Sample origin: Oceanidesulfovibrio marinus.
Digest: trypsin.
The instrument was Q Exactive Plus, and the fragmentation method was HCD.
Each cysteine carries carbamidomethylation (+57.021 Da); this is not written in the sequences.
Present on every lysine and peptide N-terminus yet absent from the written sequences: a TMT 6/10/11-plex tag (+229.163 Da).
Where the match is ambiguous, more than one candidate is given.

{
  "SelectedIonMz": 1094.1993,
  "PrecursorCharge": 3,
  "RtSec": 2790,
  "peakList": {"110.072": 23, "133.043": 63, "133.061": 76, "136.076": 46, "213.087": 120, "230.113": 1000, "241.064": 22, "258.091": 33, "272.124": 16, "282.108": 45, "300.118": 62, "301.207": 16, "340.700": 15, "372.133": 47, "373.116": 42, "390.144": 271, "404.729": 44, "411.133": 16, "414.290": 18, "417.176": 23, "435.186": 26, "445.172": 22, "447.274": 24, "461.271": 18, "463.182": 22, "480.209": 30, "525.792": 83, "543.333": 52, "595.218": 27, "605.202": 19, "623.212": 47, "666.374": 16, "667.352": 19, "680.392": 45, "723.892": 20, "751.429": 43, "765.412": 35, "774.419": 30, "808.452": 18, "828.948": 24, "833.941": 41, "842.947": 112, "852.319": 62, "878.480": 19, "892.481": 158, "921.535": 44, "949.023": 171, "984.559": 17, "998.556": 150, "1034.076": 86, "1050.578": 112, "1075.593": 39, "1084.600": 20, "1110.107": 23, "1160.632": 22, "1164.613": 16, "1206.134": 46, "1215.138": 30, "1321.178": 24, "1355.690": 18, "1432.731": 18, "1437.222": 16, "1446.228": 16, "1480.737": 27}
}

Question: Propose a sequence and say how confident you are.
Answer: ALEHAGIEPGELTHVLVATCTPDSYCPN - 99%

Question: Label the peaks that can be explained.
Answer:
110.072: imm H
133.043: imm C(cam)
133.061: y1
136.076: imm Y
213.087: y2-NH3
230.113: y2
258.091: CP internal
282.108: PDS-H2O internal
300.118: PDS internal
301.207: b1
340.700: b4^2
372.133: y3-H2O
373.116: y3-NH3
390.144: y3
404.729: b6^2
411.133: SYC internal
414.290: b2
461.271: b7^2
463.182: PDSY internal
525.792: b8^2
543.333: b3
623.212: y5-NH3
667.352: b11^2
680.392: b4
723.892: b12^2
751.429: b5
765.412: b13-H2O^2
774.419: b13^2
808.452: b6
833.941: b14-H2O^2
842.947: b14^2
852.319: y7
892.481: b15^2
921.535: b7
949.023: b16^2
998.556: b17^2
1034.076: b18^2
1050.578: b8
1075.593: b19-H2O^2
1084.600: b19^2
1164.613: b20^2
1206.134: b21-H2O^2
1215.138: b21^2
1321.178: b23^2
1355.690: b24-H2O^2
1437.222: b25-H2O^2
1446.228: b25^2

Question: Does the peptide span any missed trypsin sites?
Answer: It has none.

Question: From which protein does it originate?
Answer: Beta-ketoacyl-[acyl-carrier-protein] synthase III (fabH, A0ABX6NDF6), residues 66 to 93.